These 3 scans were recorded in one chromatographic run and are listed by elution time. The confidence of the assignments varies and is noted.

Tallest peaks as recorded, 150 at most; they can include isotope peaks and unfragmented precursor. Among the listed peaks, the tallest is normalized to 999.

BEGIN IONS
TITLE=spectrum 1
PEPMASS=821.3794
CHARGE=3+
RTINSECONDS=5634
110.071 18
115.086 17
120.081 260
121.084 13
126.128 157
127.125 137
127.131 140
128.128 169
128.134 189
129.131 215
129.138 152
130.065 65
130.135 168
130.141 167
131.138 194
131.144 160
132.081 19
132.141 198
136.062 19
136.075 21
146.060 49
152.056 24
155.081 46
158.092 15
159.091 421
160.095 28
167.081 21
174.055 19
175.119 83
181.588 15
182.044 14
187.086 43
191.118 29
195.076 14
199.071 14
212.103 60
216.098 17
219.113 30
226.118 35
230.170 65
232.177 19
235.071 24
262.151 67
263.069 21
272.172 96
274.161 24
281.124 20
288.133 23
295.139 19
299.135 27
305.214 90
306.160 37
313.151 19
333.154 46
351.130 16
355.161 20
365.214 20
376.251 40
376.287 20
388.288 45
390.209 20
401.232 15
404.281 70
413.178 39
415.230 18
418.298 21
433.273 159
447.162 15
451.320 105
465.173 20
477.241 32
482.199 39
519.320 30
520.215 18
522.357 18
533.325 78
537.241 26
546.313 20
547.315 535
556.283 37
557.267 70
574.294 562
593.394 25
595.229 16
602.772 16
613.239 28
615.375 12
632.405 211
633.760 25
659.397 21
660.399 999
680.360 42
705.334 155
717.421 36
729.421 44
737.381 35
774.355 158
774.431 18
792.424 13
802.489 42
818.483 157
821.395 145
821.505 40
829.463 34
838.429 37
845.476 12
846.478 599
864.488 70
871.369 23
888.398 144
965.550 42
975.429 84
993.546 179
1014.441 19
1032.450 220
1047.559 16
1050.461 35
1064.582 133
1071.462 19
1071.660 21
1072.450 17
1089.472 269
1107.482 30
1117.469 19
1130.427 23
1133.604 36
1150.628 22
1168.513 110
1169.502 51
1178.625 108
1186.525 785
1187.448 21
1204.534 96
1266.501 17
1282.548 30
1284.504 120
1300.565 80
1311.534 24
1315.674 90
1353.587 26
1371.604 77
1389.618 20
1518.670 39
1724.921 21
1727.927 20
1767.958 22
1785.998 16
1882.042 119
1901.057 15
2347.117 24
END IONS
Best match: [TMTpro]-QNLWFANPGGSNS[Phospho]MPSQSR
Assignment confidence: very high
Not ruled out: none found
Elemental formula: C96[13C]7H158N29[15N]2O35PS
Explained intensity: 77%
Order not fixed by the main ion series: G10-S13
Matched peaks: 120.081 -> F immonium, 121.084 -> F immonium 13C, 126.128 -> tag reporter, 127.125 -> tag reporter, 127.131 -> tag reporter, 128.128 -> tag reporter, 128.134 -> tag reporter, 129.131 -> tag reporter, 129.138 -> tag reporter, 130.135 -> tag reporter, 130.141 -> tag reporter, 131.138 -> tag reporter, 131.144 -> tag reporter, 132.141 -> tag reporter, 155.081 -> PG internal, 158.092 -> y1-NH3, 159.091 -> W immonium, 160.095 -> W immonium 13C, 175.119 -> y1, 191.118 -> FA-CO internal, 212.103 -> NP internal, 216.098 -> SQ internal, 219.113 -> FA internal, 262.151 -> y2, 295.139 -> PSQ-H2O internal, 299.135 -> PGGS internal, 305.214 -> cleaved tag, 313.151 -> PSQ internal, 333.154 -> FAN internal, 390.209 -> y3, 413.178 -> PGGSN internal, 433.273 -> b1, 477.241 -> y4, 519.320 -> a2, 547.315 -> b2, 556.283 -> y5-H2O, 557.267 -> y5-NH3, 574.294 -> y5, 632.405 -> a3, 660.399 -> b3, 705.334 -> y6, 774.355 -> y7-H3PO4, 818.483 -> a4, 846.478 -> b4, 888.398 -> y8-H3PO4, 965.550 -> a5, 975.429 -> y9-H3PO4, 993.546 -> b5, 1032.450 -> y10-H3PO4, 1047.559 -> b6-NH3, 1064.582 -> b6, 1089.472 -> y11-H3PO4, 1130.427 -> y10, 1150.628 -> a7, 1178.625 -> b7, 1186.525 -> y12-H3PO4, 1187.448 -> y11, 1266.501 -> y12-H2O, 1284.504 -> y12, 1300.565 -> y13-H3PO4, 1315.674 -> b9-NH3, 1371.604 -> y14-H3PO4, 1518.670 -> y15-H3PO4

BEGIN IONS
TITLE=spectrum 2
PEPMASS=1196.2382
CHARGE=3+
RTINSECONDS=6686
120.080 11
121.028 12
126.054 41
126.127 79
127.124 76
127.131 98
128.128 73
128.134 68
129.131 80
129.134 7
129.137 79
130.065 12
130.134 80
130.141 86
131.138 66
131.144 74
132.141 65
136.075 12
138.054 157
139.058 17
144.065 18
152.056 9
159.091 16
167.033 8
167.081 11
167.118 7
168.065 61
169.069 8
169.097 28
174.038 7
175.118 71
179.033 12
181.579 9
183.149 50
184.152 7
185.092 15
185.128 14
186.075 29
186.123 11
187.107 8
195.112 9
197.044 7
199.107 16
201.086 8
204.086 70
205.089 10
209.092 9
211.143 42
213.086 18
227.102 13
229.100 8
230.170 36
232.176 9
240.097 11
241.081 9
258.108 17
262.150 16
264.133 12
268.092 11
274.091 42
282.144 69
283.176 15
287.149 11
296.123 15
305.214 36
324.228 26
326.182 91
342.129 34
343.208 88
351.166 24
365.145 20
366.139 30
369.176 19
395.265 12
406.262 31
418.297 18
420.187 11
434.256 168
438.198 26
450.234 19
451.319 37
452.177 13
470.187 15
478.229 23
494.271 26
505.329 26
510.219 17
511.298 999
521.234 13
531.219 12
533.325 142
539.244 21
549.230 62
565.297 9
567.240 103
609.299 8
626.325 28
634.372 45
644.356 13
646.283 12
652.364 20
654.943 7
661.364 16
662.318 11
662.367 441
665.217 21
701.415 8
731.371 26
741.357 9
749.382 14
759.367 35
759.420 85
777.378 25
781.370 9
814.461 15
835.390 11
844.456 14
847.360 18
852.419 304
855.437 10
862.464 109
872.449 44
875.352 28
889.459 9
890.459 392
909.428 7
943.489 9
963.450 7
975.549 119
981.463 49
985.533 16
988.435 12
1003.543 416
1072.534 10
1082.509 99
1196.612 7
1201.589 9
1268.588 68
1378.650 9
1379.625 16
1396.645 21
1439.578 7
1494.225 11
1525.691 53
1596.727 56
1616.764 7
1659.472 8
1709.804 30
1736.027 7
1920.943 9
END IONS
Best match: [TMTpro]-EVEPMLPPSSS[Phospho]EPILAEQWTEPEDPAPAR
Assignment confidence: very low
Not ruled out: [TMTpro]-EVEPMLPPS[Phospho]SSEPILAEQWTEPEDPAPAR (very low); [TMTpro]-EVEPMLPPSS[Phospho]SEPILAEQWTEPEDPAPAR (very low)
Localization is not certain.
Matched peaks, taking the likeliest candidate: 126.127 -> tag reporter, 127.124 -> tag reporter, 127.131 -> tag reporter, 128.128 -> tag reporter, 128.134 -> tag reporter, 129.131 -> tag reporter, 129.134 -> tag reporter, 129.137 -> tag reporter, 130.134 -> tag reporter, 130.141 -> tag reporter, 131.138 -> tag reporter, 131.144 -> tag reporter, 132.141 -> tag reporter, 159.091 -> W immonium, 167.081 -> PS-H2O internal, 167.118 -> PP-CO internal, 169.097 -> PA internal, 175.118 -> y1, 183.149 -> LP-CO internal, 184.152 -> LP-CO internal 13C, 185.092 -> PS internal, 185.128 -> LA internal, 195.112 -> PP internal, 199.107 -> EP-CO internal, 201.086 -> AE internal, 209.092 -> EP-H2O internal, 211.143 -> LP internal, 213.086 -> DP internal, 227.102 -> EP internal, 229.100 -> PM internal, 240.097 -> EQ-H2O internal, 258.108 -> EQ internal, 264.133 -> PPS-H2O internal, 282.144 -> PPS internal, 305.214 -> cleaved tag, 324.228 -> PIL internal, 326.182 -> y3-NH3, 342.129 -> PED internal, 343.208 -> y3, 369.176 -> PPSS internal, 395.265 -> PILA internal, 406.262 -> a1, 434.256 -> b1, 494.271 -> y5-NH3, 505.329 -> a2, 510.219 -> PEDPA internal, 511.298 -> y5, 533.325 -> b2, 609.299 -> y6-NH3, 626.325 -> y6, 634.372 -> a3, 644.356 -> b3-H2O, 652.364 -> PILAEQ internal, 662.367 -> b3, 665.217 -> PPSSS[Phospho]E internal, 759.420 -> b4, 835.390 -> y8-NH3, 852.419 -> y8, 862.464 -> a5, 872.449 -> b5-H2O, 890.459 -> b5, 963.450 -> y9-H2O, 975.549 -> a6, 981.463 -> y9, 985.533 -> b6-H2O, 1003.543 -> b6, 1082.509 -> y10, 1268.588 -> y11, 1379.625 -> y12-NH3, 1396.645 -> y12, 1525.691 -> y13, 1596.727 -> y14, 1709.804 -> y15

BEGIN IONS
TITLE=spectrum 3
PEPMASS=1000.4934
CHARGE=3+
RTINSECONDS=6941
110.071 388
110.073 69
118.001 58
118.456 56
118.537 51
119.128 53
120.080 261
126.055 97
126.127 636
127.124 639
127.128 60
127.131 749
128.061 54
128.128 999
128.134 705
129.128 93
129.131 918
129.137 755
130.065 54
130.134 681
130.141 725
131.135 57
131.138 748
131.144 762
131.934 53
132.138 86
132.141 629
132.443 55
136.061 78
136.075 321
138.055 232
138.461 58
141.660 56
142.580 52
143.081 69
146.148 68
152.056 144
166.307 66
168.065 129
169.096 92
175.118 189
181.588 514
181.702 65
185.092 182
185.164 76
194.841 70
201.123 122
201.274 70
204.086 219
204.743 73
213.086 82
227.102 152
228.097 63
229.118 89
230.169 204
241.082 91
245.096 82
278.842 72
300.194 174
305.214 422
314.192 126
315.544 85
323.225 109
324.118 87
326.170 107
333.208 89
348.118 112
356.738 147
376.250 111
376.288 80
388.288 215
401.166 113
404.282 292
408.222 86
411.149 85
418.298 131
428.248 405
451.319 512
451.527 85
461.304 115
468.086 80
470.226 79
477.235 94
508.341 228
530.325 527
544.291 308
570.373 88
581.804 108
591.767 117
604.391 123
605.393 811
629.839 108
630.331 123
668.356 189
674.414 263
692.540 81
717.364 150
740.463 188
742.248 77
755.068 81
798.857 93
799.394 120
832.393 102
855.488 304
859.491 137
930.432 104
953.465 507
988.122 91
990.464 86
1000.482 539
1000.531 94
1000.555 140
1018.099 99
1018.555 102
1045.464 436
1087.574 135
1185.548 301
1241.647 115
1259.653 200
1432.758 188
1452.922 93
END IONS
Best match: [TMTpro]-VGS[Phospho]PLDYSLVDLPSTNGQS[Phospho]PGK[TMTpro]
Assignment confidence: very high
Not ruled out: none found
Elemental formula: C113[13C]14H207N27[15N]4O47P2
Explained intensity: 57%
Order not fixed by the main ion series: S3-D6, Y7-S19
Matched peaks: 126.127 -> tag reporter, 127.124 -> tag reporter, 127.128 -> tag reporter, 127.131 -> tag reporter, 128.128 -> tag reporter, 128.134 -> tag reporter, 129.128 -> tag reporter, 129.131 -> tag reporter, 129.137 -> tag reporter, 130.134 -> tag reporter, 130.141 -> tag reporter, 131.135 -> tag reporter, 131.138 -> tag reporter, 131.144 -> tag reporter, 132.138 -> tag reporter, 132.141 -> tag reporter, 136.075 -> Y immonium, 305.214 -> cleaved tag, 326.170 -> PLD internal, 376.288 -> a1, 404.282 -> b1, 451.319 -> y1, 461.304 -> b2, 508.341 -> y2, 530.325 -> b3-H3PO4, 605.393 -> y3, 629.839 -> y10-H3PO4(2+), 674.414 -> y4-H3PO4, 740.463 -> b5-H3PO4, 855.488 -> b6-H3PO4, 859.491 -> y6-H3PO4, 953.465 -> b6, 1018.555 -> b7-H3PO4, 1185.548 -> b8-H2O, 1432.758 -> b11-H3PO4

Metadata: Sample species: Mus musculus. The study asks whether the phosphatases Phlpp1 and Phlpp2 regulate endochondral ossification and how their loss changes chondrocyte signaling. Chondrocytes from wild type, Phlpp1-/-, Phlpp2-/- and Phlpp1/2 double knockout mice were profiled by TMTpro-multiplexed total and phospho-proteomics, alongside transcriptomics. Sample details: material: chondrocytes; extract: phosphopeptide enriched (Fe-NTA); fraction: 08. Protease for the digest: trypsin. Acquired on Orbitrap Fusion Lumos.